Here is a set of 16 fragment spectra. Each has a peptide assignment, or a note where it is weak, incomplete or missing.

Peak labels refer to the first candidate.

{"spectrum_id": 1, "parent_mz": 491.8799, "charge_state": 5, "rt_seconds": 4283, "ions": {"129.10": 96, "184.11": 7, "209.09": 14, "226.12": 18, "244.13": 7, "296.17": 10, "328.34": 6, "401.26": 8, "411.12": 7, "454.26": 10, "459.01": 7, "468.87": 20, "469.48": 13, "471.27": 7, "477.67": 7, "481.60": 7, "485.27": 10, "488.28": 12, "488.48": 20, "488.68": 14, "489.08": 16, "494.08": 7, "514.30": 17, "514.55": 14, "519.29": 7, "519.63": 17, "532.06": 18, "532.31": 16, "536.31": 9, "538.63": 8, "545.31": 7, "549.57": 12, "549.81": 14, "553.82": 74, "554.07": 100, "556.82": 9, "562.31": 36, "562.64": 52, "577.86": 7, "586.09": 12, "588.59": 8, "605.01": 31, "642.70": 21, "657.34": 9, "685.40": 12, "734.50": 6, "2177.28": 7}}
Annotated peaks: none
Top hit: no confident match

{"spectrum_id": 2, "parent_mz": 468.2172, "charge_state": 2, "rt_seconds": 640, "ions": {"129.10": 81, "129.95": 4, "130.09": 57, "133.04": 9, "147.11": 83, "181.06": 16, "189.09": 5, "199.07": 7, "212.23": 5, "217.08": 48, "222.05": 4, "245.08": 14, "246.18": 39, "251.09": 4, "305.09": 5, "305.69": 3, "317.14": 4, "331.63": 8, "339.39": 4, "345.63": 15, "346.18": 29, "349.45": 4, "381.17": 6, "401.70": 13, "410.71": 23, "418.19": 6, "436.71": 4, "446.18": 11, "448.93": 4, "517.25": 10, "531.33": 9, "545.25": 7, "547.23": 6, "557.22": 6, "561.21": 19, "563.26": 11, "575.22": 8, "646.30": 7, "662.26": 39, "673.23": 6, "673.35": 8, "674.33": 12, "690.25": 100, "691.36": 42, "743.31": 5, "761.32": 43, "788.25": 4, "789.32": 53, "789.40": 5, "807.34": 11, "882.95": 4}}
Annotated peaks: 147.11 = y1, 246.18 = y2, 531.33 = y4, 691.36 = y5, 346.18 = y5++, 410.71 = y6++, 245.08 = b2, 561.21 = b4, 690.25 = b5, 345.63 = b5++, 789.32 = b6, 129.10 = y1-H2O, 130.09 = y1-NH3, 673.35 = y5-H2O, 674.33 = y5-NH3, 401.70 = y6-H2O++, 673.23 = b5-NH3, 217.08 = a2, 662.26 = a5, 761.32 = a6, 317.14 = C[Carbamidomethyl]R internal, 446.18 = EC[Carbamidomethyl]R internal, 545.25 = C[Carbamidomethyl]REV internal, 575.22 = EC[Carbamidomethyl]RE internal, 133.04 = imm(C(cam))
Top hit: DEC[Carbamidomethyl]REVK
Reliability: 0.98

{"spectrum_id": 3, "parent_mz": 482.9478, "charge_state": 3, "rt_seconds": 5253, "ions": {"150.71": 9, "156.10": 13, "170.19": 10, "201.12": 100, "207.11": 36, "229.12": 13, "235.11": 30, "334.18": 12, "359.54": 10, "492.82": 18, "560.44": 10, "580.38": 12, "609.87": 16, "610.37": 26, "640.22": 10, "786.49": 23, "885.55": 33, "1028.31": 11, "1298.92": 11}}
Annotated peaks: 786.49 = y6, 885.55 = y7, 492.82 = y8++, 609.87 = y10++, 229.12 = b2, 201.12 = a2, 207.11 = SF-CO internal, 235.11 = SF internal, 334.18 = SFV internal
Top hit: DISFVVEQKRLL
Reliability: 0.90

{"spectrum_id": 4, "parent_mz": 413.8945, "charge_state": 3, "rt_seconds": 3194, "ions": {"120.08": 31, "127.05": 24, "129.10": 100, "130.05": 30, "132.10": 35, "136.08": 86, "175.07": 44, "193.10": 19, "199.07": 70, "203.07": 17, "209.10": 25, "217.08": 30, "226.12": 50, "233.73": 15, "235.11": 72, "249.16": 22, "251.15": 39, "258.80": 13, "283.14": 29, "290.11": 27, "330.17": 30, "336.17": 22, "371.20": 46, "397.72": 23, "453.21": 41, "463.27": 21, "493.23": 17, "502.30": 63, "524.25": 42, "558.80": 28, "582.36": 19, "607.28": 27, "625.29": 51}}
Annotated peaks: 132.10 = y1, 502.30 = y5, 203.07 = b2, 453.21 = b4, 524.25 = b5, 625.29 = b6, 607.28 = b6-H2O, 175.07 = a2, 371.20 = GNKA internal
Top hit: DSLHATIGNKAL
Reliability: 0.98

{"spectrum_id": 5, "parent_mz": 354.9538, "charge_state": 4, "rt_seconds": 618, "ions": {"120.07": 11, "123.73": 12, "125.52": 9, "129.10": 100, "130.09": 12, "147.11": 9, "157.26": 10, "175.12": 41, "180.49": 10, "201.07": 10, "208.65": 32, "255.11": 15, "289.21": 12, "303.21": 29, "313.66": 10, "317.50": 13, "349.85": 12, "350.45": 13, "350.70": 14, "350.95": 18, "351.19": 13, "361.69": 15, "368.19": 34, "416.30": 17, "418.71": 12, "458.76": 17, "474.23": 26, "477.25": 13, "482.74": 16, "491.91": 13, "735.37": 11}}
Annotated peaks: 175.12 = y1, 303.21 = y2, 416.30 = y3, 208.65 = y3++, 458.76 = y7++, 255.11 = b2-NH3, 350.45 = prec-H2O++++, 350.70 = prec-NH3++++, 350.95 = prec-NH3++++ iso1
Top hit: DRTKKENELKR
Reliability: 0.90

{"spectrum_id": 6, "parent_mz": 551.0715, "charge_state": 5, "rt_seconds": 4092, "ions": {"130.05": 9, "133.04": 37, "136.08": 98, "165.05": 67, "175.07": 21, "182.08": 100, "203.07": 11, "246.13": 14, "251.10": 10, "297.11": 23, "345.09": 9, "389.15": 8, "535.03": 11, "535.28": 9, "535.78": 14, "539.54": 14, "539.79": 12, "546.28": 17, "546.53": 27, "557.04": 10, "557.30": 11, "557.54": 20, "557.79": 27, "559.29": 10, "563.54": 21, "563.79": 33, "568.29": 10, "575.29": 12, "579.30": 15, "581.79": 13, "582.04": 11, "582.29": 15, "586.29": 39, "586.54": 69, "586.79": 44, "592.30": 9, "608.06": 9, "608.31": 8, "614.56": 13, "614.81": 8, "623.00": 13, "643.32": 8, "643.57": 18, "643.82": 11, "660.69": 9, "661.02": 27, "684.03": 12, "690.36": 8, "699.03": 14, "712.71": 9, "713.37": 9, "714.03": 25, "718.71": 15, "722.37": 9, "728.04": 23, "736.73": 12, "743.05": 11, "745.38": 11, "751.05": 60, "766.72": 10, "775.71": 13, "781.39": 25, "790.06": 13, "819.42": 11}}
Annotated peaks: none
Top hit: unknown

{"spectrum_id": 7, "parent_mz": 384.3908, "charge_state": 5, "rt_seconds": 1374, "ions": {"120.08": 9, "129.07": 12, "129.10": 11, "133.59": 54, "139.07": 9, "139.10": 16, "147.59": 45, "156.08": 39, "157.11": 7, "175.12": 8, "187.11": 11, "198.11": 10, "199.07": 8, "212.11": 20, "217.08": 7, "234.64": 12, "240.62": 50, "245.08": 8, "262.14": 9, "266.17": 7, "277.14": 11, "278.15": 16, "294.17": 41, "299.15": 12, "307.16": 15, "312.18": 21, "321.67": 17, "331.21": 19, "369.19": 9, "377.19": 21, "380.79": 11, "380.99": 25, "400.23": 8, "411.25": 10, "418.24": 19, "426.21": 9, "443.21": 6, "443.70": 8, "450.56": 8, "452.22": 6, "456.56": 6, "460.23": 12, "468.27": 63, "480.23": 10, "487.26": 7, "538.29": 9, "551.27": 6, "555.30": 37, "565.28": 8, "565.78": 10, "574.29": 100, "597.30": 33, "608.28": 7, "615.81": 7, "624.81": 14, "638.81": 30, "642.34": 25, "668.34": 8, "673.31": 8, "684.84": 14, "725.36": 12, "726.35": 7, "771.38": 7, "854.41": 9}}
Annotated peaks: none
Top hit: unassigned

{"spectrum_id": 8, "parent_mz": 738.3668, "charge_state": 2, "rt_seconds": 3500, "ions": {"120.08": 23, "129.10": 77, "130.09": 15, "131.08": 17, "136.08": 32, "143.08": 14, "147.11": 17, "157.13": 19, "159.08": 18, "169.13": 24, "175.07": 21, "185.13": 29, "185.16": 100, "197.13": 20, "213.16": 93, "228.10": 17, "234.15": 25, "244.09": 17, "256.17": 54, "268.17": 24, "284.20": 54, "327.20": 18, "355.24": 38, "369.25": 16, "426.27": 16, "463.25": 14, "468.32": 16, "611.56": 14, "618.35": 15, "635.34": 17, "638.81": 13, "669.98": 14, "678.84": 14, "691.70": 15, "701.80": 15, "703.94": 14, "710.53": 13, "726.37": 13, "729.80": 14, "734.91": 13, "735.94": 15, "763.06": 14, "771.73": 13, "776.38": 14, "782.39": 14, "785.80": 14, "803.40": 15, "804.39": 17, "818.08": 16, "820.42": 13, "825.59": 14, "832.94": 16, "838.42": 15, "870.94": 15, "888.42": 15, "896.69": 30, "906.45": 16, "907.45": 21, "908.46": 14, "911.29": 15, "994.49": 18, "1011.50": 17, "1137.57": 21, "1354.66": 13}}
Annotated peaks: none
Top hit: unidentified

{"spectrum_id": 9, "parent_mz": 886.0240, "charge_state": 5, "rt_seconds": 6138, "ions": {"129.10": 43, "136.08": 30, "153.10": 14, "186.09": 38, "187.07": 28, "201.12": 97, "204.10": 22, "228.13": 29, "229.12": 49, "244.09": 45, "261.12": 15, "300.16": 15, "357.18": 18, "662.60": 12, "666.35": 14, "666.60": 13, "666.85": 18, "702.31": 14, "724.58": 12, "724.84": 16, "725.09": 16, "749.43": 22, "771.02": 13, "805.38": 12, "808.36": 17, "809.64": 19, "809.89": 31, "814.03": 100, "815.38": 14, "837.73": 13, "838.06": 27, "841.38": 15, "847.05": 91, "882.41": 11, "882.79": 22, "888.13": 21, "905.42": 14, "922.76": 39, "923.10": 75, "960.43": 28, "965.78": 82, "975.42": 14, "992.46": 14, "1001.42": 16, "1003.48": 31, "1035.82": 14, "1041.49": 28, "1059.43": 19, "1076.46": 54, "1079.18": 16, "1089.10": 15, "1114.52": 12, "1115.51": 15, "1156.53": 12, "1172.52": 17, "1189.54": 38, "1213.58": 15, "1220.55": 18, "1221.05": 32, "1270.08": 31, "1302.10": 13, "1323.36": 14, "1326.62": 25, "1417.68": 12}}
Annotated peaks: none
Top hit: no confident match

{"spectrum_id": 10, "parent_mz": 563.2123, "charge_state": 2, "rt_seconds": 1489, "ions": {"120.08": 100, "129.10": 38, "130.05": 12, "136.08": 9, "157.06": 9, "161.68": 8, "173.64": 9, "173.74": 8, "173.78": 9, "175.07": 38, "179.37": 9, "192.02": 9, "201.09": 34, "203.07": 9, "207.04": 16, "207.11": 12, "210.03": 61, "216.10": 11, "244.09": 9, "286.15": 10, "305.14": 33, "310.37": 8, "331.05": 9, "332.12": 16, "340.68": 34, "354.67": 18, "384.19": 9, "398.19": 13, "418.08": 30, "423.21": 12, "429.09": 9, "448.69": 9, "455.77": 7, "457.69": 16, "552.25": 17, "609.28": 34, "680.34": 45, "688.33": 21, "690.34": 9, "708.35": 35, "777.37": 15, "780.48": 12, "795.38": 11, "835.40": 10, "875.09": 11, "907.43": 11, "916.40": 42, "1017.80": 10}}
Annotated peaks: none
Top hit: no peptide assigned

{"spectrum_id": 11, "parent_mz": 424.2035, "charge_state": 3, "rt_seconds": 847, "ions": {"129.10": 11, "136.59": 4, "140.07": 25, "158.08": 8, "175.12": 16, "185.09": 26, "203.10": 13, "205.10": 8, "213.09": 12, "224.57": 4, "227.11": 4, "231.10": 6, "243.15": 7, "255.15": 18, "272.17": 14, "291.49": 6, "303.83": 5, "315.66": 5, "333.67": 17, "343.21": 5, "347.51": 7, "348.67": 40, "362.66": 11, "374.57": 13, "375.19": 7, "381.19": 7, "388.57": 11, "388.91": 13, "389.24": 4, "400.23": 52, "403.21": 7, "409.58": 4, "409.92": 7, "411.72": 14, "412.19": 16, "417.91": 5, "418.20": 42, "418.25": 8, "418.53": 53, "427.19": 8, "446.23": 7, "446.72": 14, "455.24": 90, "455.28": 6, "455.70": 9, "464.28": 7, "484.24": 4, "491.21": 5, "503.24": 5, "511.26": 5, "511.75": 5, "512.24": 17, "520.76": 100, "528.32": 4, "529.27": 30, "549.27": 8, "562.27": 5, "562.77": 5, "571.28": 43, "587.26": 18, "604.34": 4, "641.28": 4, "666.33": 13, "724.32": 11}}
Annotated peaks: none
Top hit: unidentified

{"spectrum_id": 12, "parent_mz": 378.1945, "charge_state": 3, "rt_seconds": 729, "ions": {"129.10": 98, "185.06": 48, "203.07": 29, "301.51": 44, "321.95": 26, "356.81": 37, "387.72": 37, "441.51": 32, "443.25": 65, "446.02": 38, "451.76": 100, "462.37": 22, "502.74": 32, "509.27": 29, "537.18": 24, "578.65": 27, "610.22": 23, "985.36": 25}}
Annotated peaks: none
Top hit: no reliable match

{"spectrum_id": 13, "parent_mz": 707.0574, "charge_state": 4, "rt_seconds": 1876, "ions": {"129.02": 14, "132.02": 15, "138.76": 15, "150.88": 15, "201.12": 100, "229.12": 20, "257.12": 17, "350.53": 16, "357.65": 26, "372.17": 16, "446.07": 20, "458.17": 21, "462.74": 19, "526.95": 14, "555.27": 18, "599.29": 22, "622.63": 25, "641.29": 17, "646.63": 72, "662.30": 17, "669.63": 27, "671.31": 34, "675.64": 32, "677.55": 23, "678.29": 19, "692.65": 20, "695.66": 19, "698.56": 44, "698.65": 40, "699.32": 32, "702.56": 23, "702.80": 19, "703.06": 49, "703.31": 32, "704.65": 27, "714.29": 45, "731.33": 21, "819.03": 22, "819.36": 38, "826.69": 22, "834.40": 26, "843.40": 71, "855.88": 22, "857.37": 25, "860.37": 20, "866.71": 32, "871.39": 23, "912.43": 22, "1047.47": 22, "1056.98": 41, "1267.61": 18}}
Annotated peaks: 257.12 = y2, 714.29 = y6, 357.65 = y6++, 229.12 = b2, 871.39 = b8, 843.40 = b16++, 646.63 = b18+++, 675.64 = b19+++, 704.65 = b20+++, 819.03 = b23+++, 834.40 = b16-H2O++, 1047.47 = b20-H2O++, 201.12 = a2, 702.56 = prec-H2O++++, 702.80 = prec-NH3++++, 458.17 = PMDN internal, 703.06 = prec-NH3++++ iso1, 703.31 = prec-NH3++++ iso2, 819.36 = b23+++ iso1
Top hit: DINEGRGEPTASRNTSHDSSPMDNHT
Reliability: 0.90

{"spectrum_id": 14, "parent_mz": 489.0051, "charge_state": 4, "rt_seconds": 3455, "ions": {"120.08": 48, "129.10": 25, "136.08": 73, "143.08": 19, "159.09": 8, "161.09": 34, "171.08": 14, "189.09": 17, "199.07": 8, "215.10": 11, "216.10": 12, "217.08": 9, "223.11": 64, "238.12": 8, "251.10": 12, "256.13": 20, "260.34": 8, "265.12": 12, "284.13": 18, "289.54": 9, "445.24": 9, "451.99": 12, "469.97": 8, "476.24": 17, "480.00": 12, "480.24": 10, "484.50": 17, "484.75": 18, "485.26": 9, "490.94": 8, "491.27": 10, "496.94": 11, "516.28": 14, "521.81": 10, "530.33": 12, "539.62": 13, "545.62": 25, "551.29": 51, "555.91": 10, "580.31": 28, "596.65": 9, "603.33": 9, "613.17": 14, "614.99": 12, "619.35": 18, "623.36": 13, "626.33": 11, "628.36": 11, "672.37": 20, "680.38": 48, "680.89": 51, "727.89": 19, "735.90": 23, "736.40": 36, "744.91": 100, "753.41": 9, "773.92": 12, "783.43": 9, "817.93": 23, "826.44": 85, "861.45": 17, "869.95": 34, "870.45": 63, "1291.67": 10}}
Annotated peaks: 530.33 = y9++, 623.36 = y10++, 680.38 = y11++, 744.91 = y12++, 496.94 = y12+++, 826.44 = y13++, 551.29 = y13+++, 869.95 = y14++, 580.31 = y14+++, 215.10 = b2, 216.10 = y2-H2O, 217.08 = y2-NH3, 521.81 = y9-NH3++, 735.90 = y12-H2O++, 736.40 = y12-NH3++, 817.93 = y13-NH3++, 861.45 = y14-NH3++, 284.13 = b3-H2O, 484.50 = prec-H2O++++, 484.75 = prec-NH3++++, 161.09 = TS-CO internal, 171.08 = TS-H2O internal, 189.09 = TS internal, 223.11 = SY-CO internal, 251.10 = SY internal, 136.08 = imm(Y), 159.09 = imm(W), 680.89 = y11++ iso1, 870.45 = y14++ iso1
Top hit: [Acetyl]-ATSYENWLSRRKGKQS
Reliability: 0.90

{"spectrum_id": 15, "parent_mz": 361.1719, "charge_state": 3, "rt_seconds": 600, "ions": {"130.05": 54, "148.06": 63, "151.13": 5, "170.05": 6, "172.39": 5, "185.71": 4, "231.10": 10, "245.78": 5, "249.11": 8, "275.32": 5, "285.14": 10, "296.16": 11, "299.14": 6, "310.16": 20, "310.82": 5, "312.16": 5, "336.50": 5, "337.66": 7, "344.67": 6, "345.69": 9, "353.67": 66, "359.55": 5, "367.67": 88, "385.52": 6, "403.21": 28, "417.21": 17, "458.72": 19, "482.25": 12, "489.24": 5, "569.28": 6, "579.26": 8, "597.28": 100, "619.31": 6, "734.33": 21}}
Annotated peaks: 148.06 = y1, 249.11 = y2, 597.28 = b5, 299.14 = b5++, 734.33 = b6, 367.67 = b6++, 417.21 = b7++, 130.05 = y1-H2O, 231.10 = y2-H2O, 579.26 = b5-H2O, 458.72 = b8-H2O++, 569.28 = a5, 482.25 = TRSH internal
Top hit: DTRSHHVTE
Reliability: 0.95

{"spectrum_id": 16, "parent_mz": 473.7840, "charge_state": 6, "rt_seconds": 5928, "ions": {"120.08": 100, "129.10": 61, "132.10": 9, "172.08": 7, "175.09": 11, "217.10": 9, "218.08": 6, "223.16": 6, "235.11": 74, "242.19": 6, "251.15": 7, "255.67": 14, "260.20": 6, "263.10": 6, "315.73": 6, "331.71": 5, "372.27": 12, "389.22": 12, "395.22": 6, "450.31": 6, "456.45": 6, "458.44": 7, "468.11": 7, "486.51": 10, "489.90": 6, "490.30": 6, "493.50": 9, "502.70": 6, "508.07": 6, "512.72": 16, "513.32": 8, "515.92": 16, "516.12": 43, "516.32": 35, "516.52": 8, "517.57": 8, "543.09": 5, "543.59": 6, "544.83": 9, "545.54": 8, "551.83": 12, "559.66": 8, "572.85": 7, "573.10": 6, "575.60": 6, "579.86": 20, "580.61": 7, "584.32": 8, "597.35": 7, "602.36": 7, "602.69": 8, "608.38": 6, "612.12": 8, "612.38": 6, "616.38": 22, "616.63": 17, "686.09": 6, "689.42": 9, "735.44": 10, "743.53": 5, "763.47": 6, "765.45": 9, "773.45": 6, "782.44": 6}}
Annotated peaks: 132.10 = y1, 260.20 = y2, 255.67 = y4++, 765.45 = y12++, 559.66 = y13+++, 602.36 = y14+++, 263.10 = b2, 242.19 = y2-H2O, 395.22 = b6-H2O++, 572.85 = b9-NH3++, 235.11 = a2, 120.08 = imm(F), 602.69 = y14+++ iso1
Top hit: DFFIRKLLKFEELNRKLHHIKI
Reliability: 0.90

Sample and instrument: The sample is from Trichoplusia ni. Human UBR4/KCMF1/CALM1 E4 ubiquitin ligase complexes (wild type and deletions of the KCMF1 ZZ-DZB domain, the UBR4 BS2 domain or the UBR4 UBL domain) were purified from insect cells. LC-MS identified insect proteins that copurify with the complexes, looking for proteins lost on domain deletion. Digests with three proteases were used to map the native N-termini of the copurified proteins. Each run is a combined search result covering several complex variants. Conditions of this sample: strain: High Five cells; material: purified recombinant human UBR4/KCMF1/CALM1 complex with copurified insect proteins; extract: HisTrap affinity and size-exclusion purification. Proteolysis was carried out with Asp-N. Run on Orbitrap Exploris 480, fragmented with HCD.